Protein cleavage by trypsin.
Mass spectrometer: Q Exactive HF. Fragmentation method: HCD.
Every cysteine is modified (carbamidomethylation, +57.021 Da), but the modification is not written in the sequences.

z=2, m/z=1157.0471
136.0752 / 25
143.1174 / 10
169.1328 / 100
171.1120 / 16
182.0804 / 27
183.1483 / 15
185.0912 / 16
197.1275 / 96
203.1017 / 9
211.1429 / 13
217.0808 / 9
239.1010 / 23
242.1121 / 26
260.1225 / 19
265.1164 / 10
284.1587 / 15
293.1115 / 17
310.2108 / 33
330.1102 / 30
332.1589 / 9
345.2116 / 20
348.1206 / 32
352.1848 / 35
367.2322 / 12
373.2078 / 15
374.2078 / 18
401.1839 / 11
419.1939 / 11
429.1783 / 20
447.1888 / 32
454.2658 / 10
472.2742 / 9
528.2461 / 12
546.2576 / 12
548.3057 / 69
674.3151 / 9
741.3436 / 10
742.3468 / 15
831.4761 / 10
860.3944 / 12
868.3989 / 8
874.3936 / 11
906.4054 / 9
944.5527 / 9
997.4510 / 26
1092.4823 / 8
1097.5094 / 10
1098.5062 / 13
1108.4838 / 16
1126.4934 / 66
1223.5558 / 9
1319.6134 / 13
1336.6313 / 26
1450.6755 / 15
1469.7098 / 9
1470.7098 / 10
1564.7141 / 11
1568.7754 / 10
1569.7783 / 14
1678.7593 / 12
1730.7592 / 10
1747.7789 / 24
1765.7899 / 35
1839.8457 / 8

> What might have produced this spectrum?
ESMVVQWHEPINNGGSPVIGY
Match probability: 99%

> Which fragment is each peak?
136.0752 imm(Y) | 143.1174 int(IG-CO) | 169.1328 int(PV-CO) | 171.1120 int(IG) | 182.0804 y1 | 183.1483 int(PI-CO) | 185.0912 int(SP) | 197.1275 int(PV) | 211.1429 int(PI) | 217.0808 b2 | 239.1010 y2 | 242.1121 int(GSP) | 284.1587 int(SPV) | 310.2108 int(PVI) | 330.1102 b3-H2O | 348.1206 b3 | 352.1848 y3 | 367.2322 int(PVIG) | 419.1939 a4 | 429.1783 b4-H2O | 447.1888 b4 | 528.2461 b5-H2O | 546.2576 b5 | 548.3057 y5 | 674.3151 b6 | 860.3944 b7 | 874.3936 b16-H2O(2+) | 997.4510 b8 | 1098.5062 a9 | 1108.4838 b9-H2O | 1126.4934 b9 | 1223.5558 b10 | 1319.6134 b11-NH3 | 1336.6313 b11 | 1450.6755 b12 | 1564.7141 b13 | 1678.7593 b15 | 1747.7789 b16-H2O | 1765.7899 b16

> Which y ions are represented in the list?
y1, y2, y3 and y5.

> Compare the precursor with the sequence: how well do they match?
Since the calculated m/z is 1157.0521, the error works out to -4.3 ppm.

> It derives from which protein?
Titin (Ttn, A2ASS6), residues 25226 to 25246.